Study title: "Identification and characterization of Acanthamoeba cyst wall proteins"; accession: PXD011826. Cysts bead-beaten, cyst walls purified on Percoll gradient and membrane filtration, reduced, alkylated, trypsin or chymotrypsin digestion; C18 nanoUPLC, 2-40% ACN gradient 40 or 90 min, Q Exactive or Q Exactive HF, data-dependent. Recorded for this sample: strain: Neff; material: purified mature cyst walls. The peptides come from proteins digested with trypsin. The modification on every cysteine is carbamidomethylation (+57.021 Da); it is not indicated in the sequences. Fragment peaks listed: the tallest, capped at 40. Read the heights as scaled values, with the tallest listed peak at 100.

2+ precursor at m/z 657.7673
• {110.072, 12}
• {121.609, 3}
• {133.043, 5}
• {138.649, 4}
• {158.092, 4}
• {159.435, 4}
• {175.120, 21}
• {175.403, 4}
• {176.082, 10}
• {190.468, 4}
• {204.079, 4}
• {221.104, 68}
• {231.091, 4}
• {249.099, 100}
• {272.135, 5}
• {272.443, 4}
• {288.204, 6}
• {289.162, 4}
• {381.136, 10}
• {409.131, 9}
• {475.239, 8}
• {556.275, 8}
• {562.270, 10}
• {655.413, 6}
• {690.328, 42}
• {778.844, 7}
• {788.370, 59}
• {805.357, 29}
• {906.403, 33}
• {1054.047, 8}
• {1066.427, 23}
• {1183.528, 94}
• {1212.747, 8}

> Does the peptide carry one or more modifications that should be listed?
Yes, namely cyclisation to pyroglutamate on the N-terminus.

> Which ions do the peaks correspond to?
249.10 is b2+; 221.10 is a2+; 690.33 is y5+; 906.40 is y7+; 805.36 is y6+; 1066.43 is y8+; 175.12 is y1+; 110.07 is H immonium; 381.14 is a3+; 562.27 is y4+; 409.13 is b3+; 475.24 is y3+; 133.04 is C(cam) immonium; 272.14 is y2-NH3+; 231.09 is b2-H2O+; 158.09 is y1-NH3+; 289.16 is y2+

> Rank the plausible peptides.
(pyro)-QHCTDQSWNR
Conf.: 99%